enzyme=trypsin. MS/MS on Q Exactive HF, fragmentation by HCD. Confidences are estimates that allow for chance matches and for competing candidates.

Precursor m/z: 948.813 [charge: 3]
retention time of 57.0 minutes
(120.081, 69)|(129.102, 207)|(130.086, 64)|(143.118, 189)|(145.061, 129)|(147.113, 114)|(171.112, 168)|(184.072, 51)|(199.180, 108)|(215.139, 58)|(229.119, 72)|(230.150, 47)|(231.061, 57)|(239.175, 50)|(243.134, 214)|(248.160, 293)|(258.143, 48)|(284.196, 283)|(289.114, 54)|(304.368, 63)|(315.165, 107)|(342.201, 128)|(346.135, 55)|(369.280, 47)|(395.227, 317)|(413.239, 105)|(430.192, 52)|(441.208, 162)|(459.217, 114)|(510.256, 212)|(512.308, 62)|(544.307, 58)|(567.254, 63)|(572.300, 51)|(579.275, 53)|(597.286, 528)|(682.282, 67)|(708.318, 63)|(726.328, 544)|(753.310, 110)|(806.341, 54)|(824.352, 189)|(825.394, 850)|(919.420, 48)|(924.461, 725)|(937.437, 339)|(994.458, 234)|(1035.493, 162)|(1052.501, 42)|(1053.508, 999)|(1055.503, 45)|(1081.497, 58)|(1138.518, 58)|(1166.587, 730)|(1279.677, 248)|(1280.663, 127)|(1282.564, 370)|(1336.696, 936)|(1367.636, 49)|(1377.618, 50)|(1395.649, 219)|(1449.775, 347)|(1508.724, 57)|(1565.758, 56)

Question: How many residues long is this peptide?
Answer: Residue count: 28.

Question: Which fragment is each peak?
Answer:
- 147.11: y1 +K
- 248.16: y2 +T
- 395.23: y3 +F
- 510.26: y4 +D
- 597.29: y5 +S
- 726.33: y6 +E
- 825.39: y7 +V
- 924.46: y8 +V
- 1053.51: y9 +E
- 1166.59: y10 +L
- 1279.68: y11 +L
- 1336.70: y12 +G
- 1449.78: y13 +I
- 231.06: b2 +DD
- 430.19: b4 +KA
- 567.25: b5 +H
- 682.28: b6 +D
- 753.31: b7 +A
- 824.35: b8 +A
- 937.44: b9 +L
- 994.46: b10 +G
- 1081.50: b11 +S
- 1138.52: b12 +G
- 1282.56: b14 +SG
- 1395.65: b15 +I
- 1508.72: b16 +I
- 1565.76: b17 +G
- 129.10: y1-18
- 130.09: y1-17
- 230.15: y2-18
- 579.28: y5-18
- 708.32: y6-18
- 1035.49: y9-18
- 806.34: b8-18
- 919.42: b9-18
- 143.12: internal LG-28
- 145.06: internal GS
- 171.11: internal LG
- 215.14: internal LE-28
- 229.12: internal EV
- 243.13: internal LE
- 258.14: internal LGS
- 284.20: internal GII
- 289.11: internal GSGS
- 315.17: internal DKA
- 342.20: internal LEV
- 413.24: internal GLLE
- 120.08: immonium F

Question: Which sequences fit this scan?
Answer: DDKAHDAALGSGSGIIGLLEVVESDFTK - 99%

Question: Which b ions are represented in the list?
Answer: b2, b4, b5, b6, b7, b8, b9, b10, b11, b12, b14, b15, b16 and b17.

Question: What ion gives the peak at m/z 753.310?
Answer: m/z 753.310, ion b7, the first 7 residues (DDKAHDA), charge 1+.

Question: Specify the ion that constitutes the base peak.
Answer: The peak at m/z 1053.508 is the ion y9, which here means the last 9 residues (EVVESDFTK), charge 1+.